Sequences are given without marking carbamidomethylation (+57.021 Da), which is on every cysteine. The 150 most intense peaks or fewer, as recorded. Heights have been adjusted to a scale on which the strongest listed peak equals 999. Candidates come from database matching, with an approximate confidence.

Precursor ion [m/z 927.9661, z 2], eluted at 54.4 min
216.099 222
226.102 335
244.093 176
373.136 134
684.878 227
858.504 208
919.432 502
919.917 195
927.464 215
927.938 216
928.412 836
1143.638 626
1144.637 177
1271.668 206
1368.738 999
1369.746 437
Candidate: NEENPQGDIAIEVTGIR - strong, 90%
Mods: none
Theoretical neutral mass: 1853.9119 Da
Bonds covered: 5 of 16
Protein: Hypothetical epimerase/dehydratase (BruAb1_0532, Q57EL3)
Observed mass: 1853.918 Da
Order not shown by the fragments: N1-E2, P5-Q6, G7-I9, A10-R17
Assigned peaks:
858.504: y8
1143.638: y11
1368.738: y13
684.878: y13(2+)
244.093: b2
373.136: b3
216.099: a2
1144.637: y11 isotope
1369.746: y13 isotope

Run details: Origin (species): Brucella abortus. Digestion: trypsin. Instrument = Q Exactive.